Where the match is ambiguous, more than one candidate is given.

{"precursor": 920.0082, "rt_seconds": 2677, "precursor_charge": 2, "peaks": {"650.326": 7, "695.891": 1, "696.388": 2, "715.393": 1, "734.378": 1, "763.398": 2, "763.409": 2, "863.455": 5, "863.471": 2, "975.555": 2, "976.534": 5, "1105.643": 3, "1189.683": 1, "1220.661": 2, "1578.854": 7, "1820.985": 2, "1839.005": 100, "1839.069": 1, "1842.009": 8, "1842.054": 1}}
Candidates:
* IFTSGLN(+0.98)KLTLPASGYR, probability 99%
PTMs: deamidation on N7; Calculated monoisotopic mass: 1837.9938 Da; Precursor mass error: +4.4 ppm; Intensity explained: 86%; Bond coverage: 8 of 16; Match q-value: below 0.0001; Protein match: Fibrobacter succinogenes major paralogous domain-containing protein (D1632_14990, A0A3M7L8D6); Position in protein: 552-568; Species: Chryseobacterium nematophagum; Observed mass: 1838.002 Da
Labelled peaks: {"650.326": "y6", "695.891": "y13^2", "696.388": "y13^2 iso1", "734.378": "b7", "763.409": "y7", "863.455": "y16^2", "975.555": "b9", "1105.643": "y10", "1189.683": "b11", "1220.661": "y11", "1578.854": "y15", "1839.005": "precursor"}

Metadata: Taxonomy: Chryseobacterium nematophagum. Experimental condition: material: culture supernatant (secreted proteins); genotype: wild type; time: overnight culture; extract: TCA precipitation. Enzyme used for proteolysis: trypsin. The peptides were measured on timsTOF HT.